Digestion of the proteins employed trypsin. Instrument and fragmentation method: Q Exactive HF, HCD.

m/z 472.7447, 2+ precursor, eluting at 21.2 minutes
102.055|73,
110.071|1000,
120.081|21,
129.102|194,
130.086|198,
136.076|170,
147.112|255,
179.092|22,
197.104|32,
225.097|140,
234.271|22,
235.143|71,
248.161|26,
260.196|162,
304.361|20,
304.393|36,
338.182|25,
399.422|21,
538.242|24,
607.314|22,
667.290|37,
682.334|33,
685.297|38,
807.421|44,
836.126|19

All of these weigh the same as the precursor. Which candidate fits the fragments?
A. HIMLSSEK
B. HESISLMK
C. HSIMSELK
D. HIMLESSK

C, HSIMSELK.

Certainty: 99%
Assigned peaks:
102.055  imm(E)
110.071  imm(H)
129.102  y1-H2O
130.086  y1-NH3
147.112  y1
197.104  a2
225.097  b2
260.196  y2
338.182  b3
538.242  b5-H2O
607.314  y5
667.290  b6-H2O
685.297  b6
807.421  y7